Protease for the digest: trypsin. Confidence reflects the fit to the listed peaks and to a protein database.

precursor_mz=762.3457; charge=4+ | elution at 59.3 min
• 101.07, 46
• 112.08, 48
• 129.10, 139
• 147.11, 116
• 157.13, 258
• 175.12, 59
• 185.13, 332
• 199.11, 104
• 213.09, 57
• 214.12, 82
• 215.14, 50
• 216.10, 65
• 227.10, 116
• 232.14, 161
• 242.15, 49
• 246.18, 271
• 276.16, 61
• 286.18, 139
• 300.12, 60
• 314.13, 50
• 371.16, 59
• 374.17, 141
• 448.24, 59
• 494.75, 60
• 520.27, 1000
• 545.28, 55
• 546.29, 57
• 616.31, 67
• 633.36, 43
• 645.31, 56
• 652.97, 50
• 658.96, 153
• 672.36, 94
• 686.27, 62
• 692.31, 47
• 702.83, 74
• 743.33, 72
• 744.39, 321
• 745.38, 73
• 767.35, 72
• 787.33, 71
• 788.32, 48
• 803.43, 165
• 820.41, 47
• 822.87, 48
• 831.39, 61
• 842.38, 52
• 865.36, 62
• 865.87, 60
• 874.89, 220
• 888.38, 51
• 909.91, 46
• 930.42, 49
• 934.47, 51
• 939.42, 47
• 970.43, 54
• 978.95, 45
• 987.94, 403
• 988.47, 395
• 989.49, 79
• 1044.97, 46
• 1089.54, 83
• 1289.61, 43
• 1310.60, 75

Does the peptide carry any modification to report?
The answer is no.

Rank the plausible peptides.
ALTPDSASSGANPESQEDAETPAKEDSDVK
Estimated confidence: confident, 99%

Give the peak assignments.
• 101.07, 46 imm. Q
• 112.08, 48 ?
• 129.10, 139 y1-H2O
• 147.11, 116 y1
• 157.13, 258 a2
• 175.12, 59 ?
• 185.13, 332 b2
• 199.11, 104 ?
• 213.09, 57 ?
• 214.12, 82 ?
• 215.14, 50 ?
• 216.10, 65 internal-SGA
• 227.10, 116 ?
• 232.14, 161 ?
• 242.15, 49 ?
• 246.18, 271 y2
• 276.16, 61 ?
• 286.18, 139 b3
• 300.12, 60 internal-PDS
• 314.13, 50 internal-TPD
• 371.16, 59 internal-PDSA
• 374.17, 141 ?
• 448.24, 59 y4
• 494.75, 60 y9++
• 520.27, 1000 ?
• 545.28, 55 y10++
• 546.29, 57 ?
• 616.31, 67 ?
• 633.36, 43 ?
• 645.31, 56 y12++
• 652.97, 50 ?
• 658.96, 153 y18+++
• 672.36, 94 ?
• 686.27, 62 ?
• 692.31, 47 y6
• 702.83, 74 y13++
• 743.33, 72 ?
• 744.39, 321 ?
• 745.38, 73 ?
• 767.35, 72 y14++
• 787.33, 71 ?
• 788.32, 48 ?
• 803.43, 165 ?
• 820.41, 47 y7
• 822.87, 48 y15-NH3++
• 831.39, 61 y15++
• 842.38, 52 ?
• 865.36, 62 ?
• 865.87, 60 ?
• 874.89, 220 y16++
• 888.38, 51 ?
• 909.91, 46 ?
• 930.42, 49 y17-H2O++
• 934.47, 51 ?
• 939.42, 47 y17++
• 970.43, 54 ?
• 978.95, 45 y18-H2O++
• 987.94, 403 y18++
• 988.47, 395 ?
• 989.49, 79 ?
• 1044.97, 46 y19++
• 1089.54, 83 y10
• 1289.61, 43 y12
• 1310.60, 75 ?

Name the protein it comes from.
Pleckstrin homology domain-containing family O member 2 (Plekho2, Q8K124), residues 231 to 260.